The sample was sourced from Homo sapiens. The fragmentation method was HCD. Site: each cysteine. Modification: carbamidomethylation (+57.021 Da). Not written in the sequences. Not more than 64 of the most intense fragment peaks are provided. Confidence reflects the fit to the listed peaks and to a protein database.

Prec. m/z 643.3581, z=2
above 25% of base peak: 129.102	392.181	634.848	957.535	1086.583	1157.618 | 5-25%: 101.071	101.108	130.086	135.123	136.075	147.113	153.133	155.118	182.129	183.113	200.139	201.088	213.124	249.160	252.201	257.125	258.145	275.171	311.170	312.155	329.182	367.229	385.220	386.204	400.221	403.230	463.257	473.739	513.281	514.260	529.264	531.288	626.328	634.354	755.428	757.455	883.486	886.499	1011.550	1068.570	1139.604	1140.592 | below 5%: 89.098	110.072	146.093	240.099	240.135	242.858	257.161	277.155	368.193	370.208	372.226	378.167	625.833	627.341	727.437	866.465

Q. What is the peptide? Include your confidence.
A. {"KAEAELLQQQK": 0.99}

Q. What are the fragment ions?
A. Imm-Q 101.071, a1 101.108, y1-H2O 129.102, y1-NH3 130.086, y1 147.113, b2-H2O 182.129, b2-NH3 183.113, b2 200.139, AE internal 201.088, QQ internal 257.125, y2-H2O 257.161, y2-NH3 258.145, y2 275.171, b3-H2O 311.170, b3-NH3 312.155, b3 329.182, LQQ internal 370.208, a4 372.226, y3-H2O 385.220, y3-NH3 386.204, b4 400.221, y3 403.230, y4-H2O 513.281, y4-NH3 514.260, b5 529.264, y4 531.288, y5-NH3 627.341, precursor-H2O²⁺ 634.354, precursor-NH3²⁺ 634.848, a7 727.437, b7 755.428, y6 757.455, b8-NH3 866.465, b8 883.486, y7 886.499, y8 957.535, b9 1011.550, y9-H2O 1068.570, y9 1086.583, b10 1139.604, y10-NH3 1140.592, y10 1157.618

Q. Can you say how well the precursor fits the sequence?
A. The m/z should be 643.3592 in theory, so the error is -1.6 ppm.

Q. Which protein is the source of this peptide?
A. Plectin (PLEC, Q15149), residues 2463 to 2473.